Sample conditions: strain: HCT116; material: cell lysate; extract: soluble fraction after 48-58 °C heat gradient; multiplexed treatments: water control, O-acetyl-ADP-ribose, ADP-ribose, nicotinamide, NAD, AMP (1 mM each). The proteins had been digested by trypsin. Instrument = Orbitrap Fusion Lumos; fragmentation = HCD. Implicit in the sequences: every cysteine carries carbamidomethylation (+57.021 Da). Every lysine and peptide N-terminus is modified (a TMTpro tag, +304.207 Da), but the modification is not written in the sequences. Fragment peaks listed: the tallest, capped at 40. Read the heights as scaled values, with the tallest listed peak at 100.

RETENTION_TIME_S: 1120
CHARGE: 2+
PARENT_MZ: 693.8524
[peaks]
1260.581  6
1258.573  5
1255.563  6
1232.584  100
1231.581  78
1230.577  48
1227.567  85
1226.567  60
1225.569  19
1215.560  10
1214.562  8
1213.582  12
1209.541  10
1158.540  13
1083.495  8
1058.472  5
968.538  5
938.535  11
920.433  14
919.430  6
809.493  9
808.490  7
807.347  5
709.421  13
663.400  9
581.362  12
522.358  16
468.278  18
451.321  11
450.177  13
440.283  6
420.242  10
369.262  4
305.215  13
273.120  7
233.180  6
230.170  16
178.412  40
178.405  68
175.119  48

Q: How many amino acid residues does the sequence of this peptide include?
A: Length: 8 residues.

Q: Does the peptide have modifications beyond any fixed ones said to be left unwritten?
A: No, there is none to report.

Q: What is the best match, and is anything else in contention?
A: YLQVECDR
Reliability: 99%

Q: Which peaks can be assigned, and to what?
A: y1+ 175.119, b1+ 468.278, y3+ 450.177, whole tag 305.215, b3+ 709.421, b2+ 581.362, b4+ 808.490, y2-NH3+ 273.120, a1+ 440.283, y7+ 919.430

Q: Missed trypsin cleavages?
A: Missed sites: 0.

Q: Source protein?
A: Conserved oligomeric Golgi complex subunit 4 (COG4, Q9H9E3), residues 305 to 312.